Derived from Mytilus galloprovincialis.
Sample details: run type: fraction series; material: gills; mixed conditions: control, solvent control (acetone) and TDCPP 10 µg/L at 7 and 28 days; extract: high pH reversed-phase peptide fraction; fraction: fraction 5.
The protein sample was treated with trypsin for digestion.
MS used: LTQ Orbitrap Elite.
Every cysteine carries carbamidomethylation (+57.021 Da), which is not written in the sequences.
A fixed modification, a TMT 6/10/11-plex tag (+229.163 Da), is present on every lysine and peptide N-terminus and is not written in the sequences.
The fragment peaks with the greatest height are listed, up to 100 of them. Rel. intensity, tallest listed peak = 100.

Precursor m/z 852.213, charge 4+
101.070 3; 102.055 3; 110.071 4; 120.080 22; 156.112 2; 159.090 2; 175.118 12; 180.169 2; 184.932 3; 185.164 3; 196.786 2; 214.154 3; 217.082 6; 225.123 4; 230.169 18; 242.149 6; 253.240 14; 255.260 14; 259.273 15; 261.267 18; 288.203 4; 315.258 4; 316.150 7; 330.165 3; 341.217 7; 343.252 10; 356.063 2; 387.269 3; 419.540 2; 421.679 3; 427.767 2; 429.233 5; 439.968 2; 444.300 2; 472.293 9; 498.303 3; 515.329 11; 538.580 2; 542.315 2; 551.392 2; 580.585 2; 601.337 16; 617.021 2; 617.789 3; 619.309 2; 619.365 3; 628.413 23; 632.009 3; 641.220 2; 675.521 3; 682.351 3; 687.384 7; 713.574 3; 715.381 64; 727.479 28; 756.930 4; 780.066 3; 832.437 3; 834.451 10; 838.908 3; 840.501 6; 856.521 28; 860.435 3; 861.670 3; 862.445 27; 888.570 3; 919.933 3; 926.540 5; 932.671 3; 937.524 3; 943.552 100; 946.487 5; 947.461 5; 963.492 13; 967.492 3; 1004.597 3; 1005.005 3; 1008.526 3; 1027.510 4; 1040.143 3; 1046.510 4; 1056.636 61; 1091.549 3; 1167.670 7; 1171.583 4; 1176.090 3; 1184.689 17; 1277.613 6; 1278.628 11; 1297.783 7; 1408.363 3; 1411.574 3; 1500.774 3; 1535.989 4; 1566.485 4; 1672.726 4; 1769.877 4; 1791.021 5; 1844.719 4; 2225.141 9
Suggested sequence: IEENFTQADKDNSGTLQLSEVIQVLR
Assignment confidence: 0.99
Formula: C142[13C]8H247N37[15N]2O50; Backbone bonds with an ion: 19 of 25; Protein match: Sulfhydryl light chain (MGAL_10B035165, A0A8B6BHU6); Taxon: Mytilus galloprovincialis
Peaks accounted for:
175.118,y1
288.203,y2
387.269,y3
515.329,y4
628.413,y5
727.479,y6
856.521,y7
943.552,y8
1056.636,y9
1184.689,y10
1297.783,y11
343.252,b1
472.293,b2
601.337,b3
715.381,b4
862.445,b5
963.492,b6
1091.549,b7
1277.613,b9
498.303,y4-NH3
1167.670,y10-NH3
1046.510,b15-NH3²⁺
315.258,a1
444.300,a2
687.384,a4
834.451,a5
214.154,internal LQ-CO
217.082,internal SE
242.149,internal LQ
316.150,internal SEV
330.165,internal LSE
341.217,internal VIQ
429.233,internal LSEV
101.070,imm Q
102.055,imm E
120.080,imm F
230.169,whole tag